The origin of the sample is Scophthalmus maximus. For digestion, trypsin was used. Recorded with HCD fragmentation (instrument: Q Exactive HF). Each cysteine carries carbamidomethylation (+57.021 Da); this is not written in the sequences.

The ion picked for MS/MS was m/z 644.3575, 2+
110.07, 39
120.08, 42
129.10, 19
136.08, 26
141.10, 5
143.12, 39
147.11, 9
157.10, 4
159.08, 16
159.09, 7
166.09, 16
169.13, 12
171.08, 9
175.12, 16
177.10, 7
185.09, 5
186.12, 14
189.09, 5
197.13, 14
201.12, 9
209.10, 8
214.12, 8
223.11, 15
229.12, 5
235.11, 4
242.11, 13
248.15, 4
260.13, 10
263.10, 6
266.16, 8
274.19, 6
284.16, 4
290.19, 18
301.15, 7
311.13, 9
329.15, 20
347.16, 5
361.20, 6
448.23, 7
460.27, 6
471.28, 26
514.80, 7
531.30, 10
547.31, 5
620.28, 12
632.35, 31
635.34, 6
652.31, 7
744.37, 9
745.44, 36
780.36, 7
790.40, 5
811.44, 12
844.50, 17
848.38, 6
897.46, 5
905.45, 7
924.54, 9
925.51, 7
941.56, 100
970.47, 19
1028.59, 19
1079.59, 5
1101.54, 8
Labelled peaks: 175.12 (y1), 361.20 (y2), 460.27 (y3), 531.30 (y4), 632.35 (y5), 745.44 (y6), 844.50 (y7), 941.56 (y8), 471.28 (y8++), 1028.59 (y9), 514.80 (y9++), 159.08 (b2), 260.13 (b3), 347.16 (b4), 924.54 (y8-NH3), 242.11 (b3-H2O), 329.15 (b4-H2O), 635.34 (p-H2O++), 157.10 (SP-CO internal), 169.13 (PV-CO internal), 171.08 (TS-H2O internal), 185.09 (SP internal), 189.09 (TS internal), 197.13 (PV internal), 284.16 (SPV internal), 159.09 (imm. W)
Top candidate: TGTSPVLTAVWR (confidence 99%)
Modifications: none
Calculated monoisotopic mass: 1286.6983 Da
Matched intensity: 48%
Bonds covered: 10 of 11
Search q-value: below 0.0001
Source protein: Putative butyrophilin subfamily 2 member A2-like (SMAX5B_019483, A0A2U9B180)
Residues: 161-172
Organism: Scophthalmus maximus
Residues whose order the peaks leave open: T1-G2